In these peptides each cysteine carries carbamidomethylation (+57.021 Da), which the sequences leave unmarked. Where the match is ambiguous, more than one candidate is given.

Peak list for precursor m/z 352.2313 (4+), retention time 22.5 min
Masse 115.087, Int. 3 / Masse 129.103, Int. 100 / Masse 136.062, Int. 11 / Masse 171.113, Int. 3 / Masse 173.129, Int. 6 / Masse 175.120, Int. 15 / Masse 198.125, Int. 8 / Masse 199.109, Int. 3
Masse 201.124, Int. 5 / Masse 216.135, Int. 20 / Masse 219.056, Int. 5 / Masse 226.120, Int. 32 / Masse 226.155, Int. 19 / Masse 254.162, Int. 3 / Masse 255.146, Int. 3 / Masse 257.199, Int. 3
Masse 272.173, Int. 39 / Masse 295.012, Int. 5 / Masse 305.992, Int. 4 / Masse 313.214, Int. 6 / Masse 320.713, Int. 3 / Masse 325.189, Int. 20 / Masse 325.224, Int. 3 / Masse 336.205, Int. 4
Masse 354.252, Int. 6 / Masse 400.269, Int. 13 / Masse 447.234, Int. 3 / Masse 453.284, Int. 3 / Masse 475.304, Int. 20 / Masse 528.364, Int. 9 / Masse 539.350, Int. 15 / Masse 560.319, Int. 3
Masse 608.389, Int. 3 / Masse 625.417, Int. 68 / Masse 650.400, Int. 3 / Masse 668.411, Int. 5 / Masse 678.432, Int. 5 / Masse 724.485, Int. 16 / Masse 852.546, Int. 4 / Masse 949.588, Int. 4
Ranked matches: {"ISKKPQVPKKPR": "almost certain"}
Modified residues: none; Chemical formula: C64H116N20O15; From protein: WD repeat-containing protein 46 (WDR46, O15213); Neutral mass: 1404.896 Da; Order taken from the database: I1-S2
Fragment ions: 175.12 y1, 272.17 y2, 400.27 y3, 528.36 y4, 625.42 y5, 313.21 y5^2, 724.49 y6, 852.55 y7, 475.30 y8^2, 539.35 y9^2, 201.12 b2, 254.16 y2-18, 255.15 y2-17, 608.39 y5-17, 173.13 a2, 198.13 internal PQ-28, 216.14 internal SK, 226.12 internal PQ, 226.16 internal KP, 257.20 internal KK, 325.19 internal PQV, 325.22 internal VPK, 354.25 internal KKP, 453.28 internal KPQV, 678.43 internal PQVPKK

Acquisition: The sample was sourced from Homo sapiens. The protease here was trypsin. These are HCD spectra.